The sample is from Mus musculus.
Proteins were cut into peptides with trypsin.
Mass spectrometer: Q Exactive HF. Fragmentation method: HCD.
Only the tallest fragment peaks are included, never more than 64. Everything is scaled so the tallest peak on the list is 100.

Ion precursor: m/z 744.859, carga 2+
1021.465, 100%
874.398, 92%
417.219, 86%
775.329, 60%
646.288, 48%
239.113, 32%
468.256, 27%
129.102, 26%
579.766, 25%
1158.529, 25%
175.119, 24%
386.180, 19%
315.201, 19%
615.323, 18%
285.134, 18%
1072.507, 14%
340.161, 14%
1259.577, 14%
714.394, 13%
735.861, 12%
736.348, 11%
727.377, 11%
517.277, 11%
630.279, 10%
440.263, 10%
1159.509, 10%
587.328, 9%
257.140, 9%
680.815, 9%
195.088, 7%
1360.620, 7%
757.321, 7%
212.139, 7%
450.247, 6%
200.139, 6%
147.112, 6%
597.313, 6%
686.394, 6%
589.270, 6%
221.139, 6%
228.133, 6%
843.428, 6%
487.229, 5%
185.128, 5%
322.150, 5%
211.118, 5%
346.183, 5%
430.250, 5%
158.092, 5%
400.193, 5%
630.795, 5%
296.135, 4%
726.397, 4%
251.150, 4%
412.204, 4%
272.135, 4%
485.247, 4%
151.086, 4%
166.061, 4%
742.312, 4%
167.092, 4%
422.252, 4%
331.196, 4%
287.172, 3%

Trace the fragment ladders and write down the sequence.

For the precursor at m/z 744.859 in charge state 2+, the neutral mass is 1487.703 Da.

The y series is read from the C-terminus and starts from water plus a proton (19.018):
y1 175.119: +156.101 = R
y3 346.183: +171.064 = a gap that could be G + N
y4 417.219: +71.036 = A
y6 589.270: +172.051 = a gap that could be D + G
y7 646.288: +57.018 = G
y8 775.329: +129.041 = E
y9 874.398: +99.069 = V
y10 1021.465: +147.067 = F
y11 1158.529: +137.064 = H
y12 1259.577: +101.048 = T
y13 1360.620: +101.043 = T
Remainder from the last y ion to MH+: 128.09 = K

b ladder, starting at 1.007 for a proton, read from the N-terminus:
b(n) 331.196: +330.189 = an open gap
b(n) 468.256: +137.060 = H
b(n) 615.323: +147.067 = F
b(n) 714.394: +99.071 = V
b(n) 843.428: +129.034 = E
b(n) 1072.507: +229.079 = a gap that could be D + N

Putting the steps together: KTTHFVEG[172.051]A[171.064]R. This is not a full sequence.

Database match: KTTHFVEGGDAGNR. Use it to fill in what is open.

GD weighs 172.048, for the gap of 172.051.
GN weighs 171.064, for the gap of 171.064.
The peptide's calculated mass is 1487.712 Da.

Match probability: 0.99
Marked peaks: 158.092 y(1)-NH3 | 175.119 y(1) | 211.118 internal-TH-CO | 212.139 b(2)-H2O | 239.113 internal-TH | 257.140 internal-HF-CO | 272.135 y(2)-NH3 | 285.134 internal-HF | 322.150 internal-TTH-H2O | 331.196 b(3) | 340.161 internal-TTH | 346.183 y(3) | 386.180 internal-THF | 400.193 y(4)-NH3 | 417.219 y(4) | 440.263 a(4) | 450.247 b(4)-H2O | 468.256 b(4) | 485.247 internal-THFV | 487.229 internal-TTHF | 579.766 y(11)++ | 587.328 a(5) | 589.270 y(6) | 597.313 b(5)-H2O | 615.323 b(5) | 646.288 y(7) | 680.815 y(13)++ | 686.394 a(6) | 714.394 b(6) | 735.861 parent-H2O++ | 736.348 parent-NH3++ | 757.321 y(8)-H2O | 775.329 y(8) | 843.428 b(7) | 874.398 y(9) | 1021.465 y(10) | 1072.507 b(10) | 1158.529 y(11) | 1259.577 y(12) | 1360.620 y(13)